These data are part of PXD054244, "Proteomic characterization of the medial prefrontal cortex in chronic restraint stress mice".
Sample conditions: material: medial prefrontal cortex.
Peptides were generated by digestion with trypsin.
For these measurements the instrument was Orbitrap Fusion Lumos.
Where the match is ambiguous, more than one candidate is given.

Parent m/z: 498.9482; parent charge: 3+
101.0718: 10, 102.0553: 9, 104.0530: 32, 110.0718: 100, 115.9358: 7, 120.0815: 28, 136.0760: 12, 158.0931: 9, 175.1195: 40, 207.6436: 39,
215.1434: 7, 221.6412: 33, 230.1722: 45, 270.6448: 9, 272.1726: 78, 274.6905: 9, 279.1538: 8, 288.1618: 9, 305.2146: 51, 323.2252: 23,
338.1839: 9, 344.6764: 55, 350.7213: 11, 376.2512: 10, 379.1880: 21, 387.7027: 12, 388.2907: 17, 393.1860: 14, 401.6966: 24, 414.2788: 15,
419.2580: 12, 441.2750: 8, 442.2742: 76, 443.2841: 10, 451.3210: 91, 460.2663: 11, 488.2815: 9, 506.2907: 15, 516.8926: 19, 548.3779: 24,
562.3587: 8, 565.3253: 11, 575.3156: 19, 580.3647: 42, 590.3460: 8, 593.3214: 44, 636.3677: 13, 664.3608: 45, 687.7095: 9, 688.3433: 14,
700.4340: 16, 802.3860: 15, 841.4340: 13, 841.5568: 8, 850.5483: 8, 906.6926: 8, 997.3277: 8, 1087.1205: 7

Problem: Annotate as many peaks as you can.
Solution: y1 +K[+304.2071] 451.3210, y2 +E 580.3647, b1 +[+304.2071]-H 442.2742, b1²⁺ 221.6412, b3 +MD 688.3433, b3²⁺ 344.6764, b4 +N 802.3860, b4²⁺ 401.6966, y2-H2O 562.3587, b4-NH3²⁺ 393.1860, a1 414.2788, Imm-E 102.0553, Imm-M 104.0530, Imm-H 110.0718, tag ion 305.2146

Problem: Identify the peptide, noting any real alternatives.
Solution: [+304.2071]-HMDNLEK[+304.2071] (confidence 0.95)

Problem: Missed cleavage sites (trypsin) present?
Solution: The peptide contains none.

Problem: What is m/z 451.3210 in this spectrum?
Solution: Ion y1 is the peak at m/z 451.3210: the last residue (K), charge 1+.

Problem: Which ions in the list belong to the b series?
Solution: b1, b3 and b4.